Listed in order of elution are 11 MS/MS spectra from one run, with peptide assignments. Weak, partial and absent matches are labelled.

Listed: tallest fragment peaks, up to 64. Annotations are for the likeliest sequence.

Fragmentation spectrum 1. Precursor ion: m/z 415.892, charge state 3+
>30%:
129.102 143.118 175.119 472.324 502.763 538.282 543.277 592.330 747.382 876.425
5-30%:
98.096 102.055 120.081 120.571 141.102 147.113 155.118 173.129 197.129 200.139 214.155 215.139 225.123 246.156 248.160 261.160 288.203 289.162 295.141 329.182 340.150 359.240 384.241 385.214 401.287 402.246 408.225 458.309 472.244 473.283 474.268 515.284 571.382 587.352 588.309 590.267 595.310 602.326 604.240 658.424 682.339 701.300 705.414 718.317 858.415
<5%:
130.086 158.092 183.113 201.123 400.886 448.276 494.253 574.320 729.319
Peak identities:
175.119 → y1 +R
288.203 → y2 +I
401.287 → y3 +L
472.324 → y4 +A
587.352 → y5 +D
747.382 → y6 +C[Carbamidomethyl]
876.425 → y7 +E
502.763 → y8 2+ +K
538.282 → y9 2+ +A
158.092 → y1-NH3
858.415 → y7-H2O
494.253 → y8-NH3 2+
143.118 → a1
214.155 → a2
200.139 → internal-AK
329.182 → internal-AKE
102.055 → Imm-E
Interpretation: [Carbamidomethyl]-IAKEC[Carbamidomethyl]DALIR
Match probability: 0.85
Alternative assignments: n/a
PTMs: carbamidomethylation on the N-terminus and carbamidomethylation on C5; Measured neutral mass: 1244.654 Da

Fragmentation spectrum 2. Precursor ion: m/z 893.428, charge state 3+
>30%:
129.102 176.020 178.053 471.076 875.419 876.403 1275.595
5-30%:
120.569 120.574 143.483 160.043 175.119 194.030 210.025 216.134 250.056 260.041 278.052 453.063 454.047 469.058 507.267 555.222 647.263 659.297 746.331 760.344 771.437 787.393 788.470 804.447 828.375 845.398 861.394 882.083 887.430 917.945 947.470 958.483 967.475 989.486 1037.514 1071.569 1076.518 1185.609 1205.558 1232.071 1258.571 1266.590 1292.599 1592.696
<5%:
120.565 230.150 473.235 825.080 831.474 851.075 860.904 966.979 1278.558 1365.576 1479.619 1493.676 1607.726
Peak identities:
507.267 → y4
659.297 → y11 2+
1076.518 → y18 2+
1232.071 → y21 2+ +DPV
1275.595 → y22 2+ +S
216.134 → b2 +KS
1266.590 → b22 2+
129.102 → y1-H2O
887.430 → precursor-H2O 3+
Interpretation: KSDPVVSYRETVQSESNQIC[Carbamidomethyl]LSK plus an aluminium ion in place of three protons (+23.958 Da), site not determined
Match probability: 0.40
Alternative assignments: n/a
Measured neutral mass: 2677.262 Da

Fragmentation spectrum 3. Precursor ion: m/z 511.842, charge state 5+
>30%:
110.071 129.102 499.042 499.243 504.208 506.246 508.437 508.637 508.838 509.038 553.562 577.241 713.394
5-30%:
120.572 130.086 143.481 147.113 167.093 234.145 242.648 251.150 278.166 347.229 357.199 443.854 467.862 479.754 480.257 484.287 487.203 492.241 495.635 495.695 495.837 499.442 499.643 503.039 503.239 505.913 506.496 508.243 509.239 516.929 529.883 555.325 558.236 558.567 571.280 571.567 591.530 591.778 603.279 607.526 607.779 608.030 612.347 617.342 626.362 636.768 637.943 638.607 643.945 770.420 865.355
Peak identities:
147.113 → y1 +K
234.145 → y2 +S
347.229 → y3 +L
484.287 → y4 +H
242.648 → y4 2+
555.325 → y5 +A
278.166 → y5 2+
626.362 → y6 +A
713.394 → y7 +S
357.199 → y7 2+
516.929 → y14 3+
504.208 → b8 2+
636.768 → b10 2+ +QH
529.883 → b12 3+ +E[Carbamidomethyl]E
553.562 → b13 3+ +A
865.355 → b14 2+ +A
577.241 → b14 3+
643.945 → b16 3+ +LS
129.102 → y1-H2O
130.086 → y1-NH3
495.695 → b8-NH3 2+
499.042 → precursor-CH4SO 5+
508.243 → precursor-H2O 5+
508.437 → precursor-NH3 5+
110.071 → Imm-H
499.243 → precursor-CH4SO 5+ isotope
499.442 → precursor-CH4SO 5+ 2nd isotope
499.643 → precursor-CH4SO 5+ 3rd isotope
508.637 → precursor-NH3 5+ isotope
508.838 → precursor-NH3 5+ 2nd isotope
509.038 → precursor-NH3 5+ 3rd isotope
Interpretation: KM[Oxidation]EESRDDQHE[Carbamidomethyl]EAALSAAHLSK
Match probability: 0.30
Alternative assignments: KM[Oxidation]EESRDDQHEE[Carbamidomethyl]AALSAAHLSK (0.30); KM[Oxidation]EESRDDQH[Carbamidomethyl]EEAALSAAHLSK (0.05)
Positional isomers that this scan does not fully resolve.
Measured neutral mass: 2554.174 Da

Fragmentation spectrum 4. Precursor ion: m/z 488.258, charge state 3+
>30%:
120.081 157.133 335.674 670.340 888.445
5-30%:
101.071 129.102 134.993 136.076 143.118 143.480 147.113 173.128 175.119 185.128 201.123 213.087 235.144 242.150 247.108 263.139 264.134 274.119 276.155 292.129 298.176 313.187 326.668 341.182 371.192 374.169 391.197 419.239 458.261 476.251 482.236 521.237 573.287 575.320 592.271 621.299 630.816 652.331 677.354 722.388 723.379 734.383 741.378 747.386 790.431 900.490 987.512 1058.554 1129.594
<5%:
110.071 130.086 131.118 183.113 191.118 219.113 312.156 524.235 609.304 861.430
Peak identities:
147.113 → y1 +K
276.155 → y2 +E
621.299 → y5 +DVM
888.445 → y8 +VAP
987.512 → y9 +V
185.128 → b2 +AI
313.187 → b3 +Q
476.251 → b4 +Y
575.320 → b5 +V
129.102 → y1-H2O
130.086 → y1-NH3
630.816 → y11-H2O 2+
157.133 → a2
312.156 → internal-PDV
391.197 → internal-QYV
101.071 → Imm-Q
136.076 → Imm-Y
Interpretation: AIQYVVAPDVMEK
Match probability: 0.75
Alternative assignments: n/a
Measured neutral mass: 1461.752 Da

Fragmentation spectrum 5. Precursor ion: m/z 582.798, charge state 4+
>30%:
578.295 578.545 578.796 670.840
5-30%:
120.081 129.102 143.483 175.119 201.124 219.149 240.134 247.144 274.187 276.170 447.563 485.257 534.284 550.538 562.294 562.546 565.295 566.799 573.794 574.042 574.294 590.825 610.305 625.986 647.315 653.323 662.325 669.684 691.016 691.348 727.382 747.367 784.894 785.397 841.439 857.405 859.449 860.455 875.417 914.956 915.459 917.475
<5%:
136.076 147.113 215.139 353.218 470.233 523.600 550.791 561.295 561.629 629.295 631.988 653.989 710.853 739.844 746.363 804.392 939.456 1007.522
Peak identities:
175.119 → y1 +R
939.456 → y7
470.233 → y7 2+
534.284 → y8 2+ +K
590.825 → y9 2+ +L
670.840 → y10 2+ +C[Carbamidomethyl]
447.563 → y10 3+
727.382 → y11 2+ +L
485.257 → y11 3+
784.894 → y12 2+ +D
523.600 → y12 3+
841.439 → y13 2+ +L
561.295 → y13 3+
914.956 → y14 2+ +M[Oxidation]
610.305 → y14 3+
653.323 → y15 3+ +E
691.016 → y16 3+ +I
550.538 → y17 4+ +K
875.417 → b7
662.325 → y10-NH3 2+
240.134 → b2-H2O
353.218 → b3-H2O
629.295 → b5-H2O
857.405 → b7-H2O
566.799 → precursor-CH4SO 4+
578.295 → precursor-H2O 4+
578.545 → precursor-NH3 4+
550.791 → y17 4+ isotope
561.629 → y13 3+ isotope
578.796 → precursor-NH3 4+ isotope
691.348 → y16 3+ isotope
785.397 → y12 2+ isotope
915.459 → y14 2+ isotope
Interpretation: EKIEM[Oxidation]LDLC[Carbamidomethyl]LKDH[Carbamidomethyl]EVNIR
Match probability: 0.40
Alternative assignments: EKIEM[Oxidation]LDLC[Carbamidomethyl]LKDHE[Carbamidomethyl]VNIR (0.15); EKIEM[Oxidation]LDLC[Carbamidomethyl]LKD[Carbamidomethyl]HEVNIR (0.15)
Positional isomers that this scan does not fully resolve.
Measured neutral mass: 2327.163 Da

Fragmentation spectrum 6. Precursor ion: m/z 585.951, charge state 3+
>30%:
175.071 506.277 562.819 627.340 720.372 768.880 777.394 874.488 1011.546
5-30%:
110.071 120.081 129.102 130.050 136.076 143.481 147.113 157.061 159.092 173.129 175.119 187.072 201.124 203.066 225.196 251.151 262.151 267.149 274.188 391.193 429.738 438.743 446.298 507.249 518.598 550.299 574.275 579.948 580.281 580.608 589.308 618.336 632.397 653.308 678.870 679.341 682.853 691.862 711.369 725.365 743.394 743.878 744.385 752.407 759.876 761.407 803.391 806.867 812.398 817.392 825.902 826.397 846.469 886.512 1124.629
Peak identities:
147.113 → y1 +K
761.407 → y6
874.488 → y7 +L
1011.546 → y8 +H
506.277 → y8 2+
1124.629 → y9 +I
562.819 → y9 2+
627.340 → y10 2+ +E
691.862 → y11 2+ +E
720.372 → y12 2+ +G
777.394 → y13 2+ +N
518.598 → y13 3+
203.066 → b2 +DS
129.102 → y1-H2O
743.394 → y6-H2O
744.385 → y6-NH3
618.336 → y10-H2O 2+
682.853 → y11-H2O 2+
711.369 → y12-H2O 2+
768.880 → y13-NH3 2+
812.398 → y14-NH3 2+
175.071 → a2
579.948 → precursor-H2O 3+
580.281 → precursor-NH3 3+
187.072 → internal-GE
110.071 → Imm-H
Interpretation: DSNGEEIHLTLES[Formyl]RK
Match probability: 0.45
Alternative assignments: DSNGEEIHLT[Formyl]LESRK (0.40)
Positional isomers that this scan does not fully resolve.
Measured neutral mass: 1754.831 Da

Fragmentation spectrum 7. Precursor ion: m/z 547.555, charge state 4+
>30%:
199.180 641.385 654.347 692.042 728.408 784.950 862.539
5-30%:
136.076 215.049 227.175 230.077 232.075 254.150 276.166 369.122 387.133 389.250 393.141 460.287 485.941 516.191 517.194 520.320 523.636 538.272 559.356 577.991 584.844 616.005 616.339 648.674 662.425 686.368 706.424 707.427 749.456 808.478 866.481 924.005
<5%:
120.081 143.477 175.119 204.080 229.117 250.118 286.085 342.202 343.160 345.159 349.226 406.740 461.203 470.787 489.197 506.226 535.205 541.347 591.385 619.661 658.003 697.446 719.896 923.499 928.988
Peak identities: none made
Interpretation: no reliable match
Measured neutral mass: 2186.191 Da

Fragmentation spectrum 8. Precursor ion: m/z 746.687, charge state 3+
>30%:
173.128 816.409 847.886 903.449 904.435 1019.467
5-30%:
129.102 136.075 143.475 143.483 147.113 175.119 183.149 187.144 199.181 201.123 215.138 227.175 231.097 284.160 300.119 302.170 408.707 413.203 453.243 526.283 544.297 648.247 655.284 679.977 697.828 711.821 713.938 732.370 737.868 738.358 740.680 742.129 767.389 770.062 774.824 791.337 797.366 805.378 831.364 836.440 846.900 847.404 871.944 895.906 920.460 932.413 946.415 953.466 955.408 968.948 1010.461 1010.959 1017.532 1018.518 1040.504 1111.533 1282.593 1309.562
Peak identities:
147.113 → y1 +K
816.409 → y7
408.707 → y7 2+
791.337 → y14 2+
847.886 → y15 2+ +I
968.948 → y17 2+ +EI
1019.467 → y18 2+ +T
679.977 → y18 3+
201.123 → b2 +SI
302.170 → b3 +T
544.297 → b5 +EI
1309.562 → b12
129.102 → y1-H2O
895.906 → y16-NH3 2+
1010.461 → y18-H2O 2+
1010.959 → y18-NH3 2+
284.160 → b3-H2O
413.203 → b4-H2O
526.283 → b5-H2O
173.128 → a2
740.680 → precursor-H2O 3+
187.144 → internal-IT-CO
199.181 → internal-II-CO
215.138 → internal-IT
227.175 → internal-II
231.097 → internal-TE
Interpretation: SITEIIAEADNNIPSEQIDK plus a calcium ion in place of two protons (+37.947 Da), site not determined
Match probability: 0.40
Alternative assignments: n/a
Measured neutral mass: 2237.039 Da

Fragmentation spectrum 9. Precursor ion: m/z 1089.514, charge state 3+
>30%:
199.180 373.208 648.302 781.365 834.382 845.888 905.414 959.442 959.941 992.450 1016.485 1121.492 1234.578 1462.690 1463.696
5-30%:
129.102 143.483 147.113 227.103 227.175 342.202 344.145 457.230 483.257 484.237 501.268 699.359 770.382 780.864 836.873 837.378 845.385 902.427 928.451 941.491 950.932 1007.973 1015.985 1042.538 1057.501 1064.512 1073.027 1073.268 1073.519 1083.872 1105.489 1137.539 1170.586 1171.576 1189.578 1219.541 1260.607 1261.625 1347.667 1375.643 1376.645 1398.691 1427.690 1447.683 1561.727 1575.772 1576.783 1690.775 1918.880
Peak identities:
147.113 → y1 +K
373.208 → y3 +PE
501.268 → y4 +Q
1105.489 → y9
227.175 → b2 +II
342.202 → b3 +D
457.230 → b4 +D
699.359 → b6 +LE
941.491 → b8 +NK
1042.538 → b9 +T
837.378 → b15 2+
1007.973 → b18 2+ +LDI
1189.578 → b21 2+ +FES
1447.683 → b25 2+
129.102 → y1-H2O
483.257 → y4-H2O
484.237 → y4-NH3
959.442 → y8-NH3
1234.578 → y10-H2O
1462.690 → y12-H2O
1575.772 → y13-H2O
1073.027 → b19-NH3 2+
1137.539 → b20-NH3 2+
199.180 → a2
344.145 → internal-IDD
1463.696 → y12-H2O isotope
1576.783 → y13-H2O isotope
Interpretation: IIDDLENKTMADNAELDIFESAWMQPEK
Match probability: 0.40
Alternative assignments: n/a
Measured neutral mass: 3265.520 Da

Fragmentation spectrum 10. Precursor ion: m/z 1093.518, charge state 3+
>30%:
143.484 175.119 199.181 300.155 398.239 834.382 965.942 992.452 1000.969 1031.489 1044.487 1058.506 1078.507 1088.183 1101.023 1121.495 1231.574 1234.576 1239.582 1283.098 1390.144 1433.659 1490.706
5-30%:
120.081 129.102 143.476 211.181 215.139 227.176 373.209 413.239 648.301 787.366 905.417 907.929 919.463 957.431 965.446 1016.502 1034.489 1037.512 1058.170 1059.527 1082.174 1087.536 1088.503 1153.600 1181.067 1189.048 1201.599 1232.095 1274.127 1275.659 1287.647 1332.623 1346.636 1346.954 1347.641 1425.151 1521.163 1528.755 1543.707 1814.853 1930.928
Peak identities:
175.119 → y1 +R
919.463 → y7
1034.489 → y8 +D
1275.659 → y10 +LK
1814.853 → y15
907.929 → y15 2+
965.446 → y16 2+ +D
1000.969 → y17 2+ +A
1044.487 → y18 2+ +S
1101.023 → y19 2+ +I
1239.582 → y21 2+ +NY
1283.098 → y22 2+ +S
1332.623 → y23 2+ +V
1390.144 → y24 2+ +D
1433.659 → y25 2+ +S
300.155 → b3 +ADL
413.239 → b4 +L
1078.507 → b10
992.452 → y17-NH3 2+
1425.151 → y25-NH3 2+
1543.707 → b28-H2O 2+
199.181 → internal-LL-CO
227.176 → internal-LL
965.942 → y16 2+ isotope
Interpretation: ADLLSDVSNYISADDTAHDLKDANIDW[Dioxidation]LR
Match probability: 0.80
Alternative assignments: n/a
Measured neutral mass: 3277.532 Da

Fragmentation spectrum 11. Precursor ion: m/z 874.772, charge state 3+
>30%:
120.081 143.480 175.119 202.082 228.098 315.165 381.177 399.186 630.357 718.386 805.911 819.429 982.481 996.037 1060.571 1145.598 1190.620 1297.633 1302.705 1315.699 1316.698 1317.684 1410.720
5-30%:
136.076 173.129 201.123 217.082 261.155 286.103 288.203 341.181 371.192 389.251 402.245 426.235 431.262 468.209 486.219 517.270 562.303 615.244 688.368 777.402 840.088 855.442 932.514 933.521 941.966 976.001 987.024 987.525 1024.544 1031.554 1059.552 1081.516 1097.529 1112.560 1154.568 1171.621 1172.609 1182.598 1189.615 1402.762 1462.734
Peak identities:
175.119 → y1 +R
288.203 → y2 +L
389.251 → y3 +T
718.386 → y6 +SNQ
819.429 → y7 +T
932.514 → y8 +L
1060.571 → y9 +Q
1189.615 → y10 +E
1302.705 → y11 +L
1112.560 → y19 2+
217.082 → b2 +TD
286.103 → b3 +S[Dehydrated]
399.186 → b4 +L
486.219 → b5 +S
987.024 → y17-NH3 2+
381.177 → b4-H2O
468.209 → b5-H2O
615.244 → b6-H2O
371.192 → a4
426.235 → internal-PSIQ
688.368 → internal-PSIQYV
136.076 → Imm-Y
933.521 → y8 isotope
987.525 → y17-NH3 2+ isotope
1190.620 → y10 isotope
Interpretation: TDS[Dehydrated]LSM[Oxidation]PSIQYVLEQLTSNQTLR
Match probability: 0.60
Alternative assignments: TDSLS[Dehydrated]M[Oxidation]PSIQYVLEQLTSNQTLR (0.10); T[Dehydrated]DSLSM[Oxidation]PSIQYVLEQLTSNQTLR (0.10); TD[Dehydrated]SLSM[Oxidation]PSIQYVLEQLTSNQTLR (0.05)
Positional isomers that this scan does not fully resolve.
Measured neutral mass: 2621.294 Da

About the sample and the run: Biological source: Caenorhabditis elegans. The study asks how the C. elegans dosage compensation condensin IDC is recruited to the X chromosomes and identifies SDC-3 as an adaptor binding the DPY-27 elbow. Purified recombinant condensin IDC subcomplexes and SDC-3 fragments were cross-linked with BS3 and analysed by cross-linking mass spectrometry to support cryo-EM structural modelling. Sample conditions: treatment: BS3 cross-linking; dose: 0.5 mM BS3; extract: in-gel trypsin digest of cross-linked bands. Cleavage enzyme: trypsin. Acquisition instrument: Orbitrap Ascend.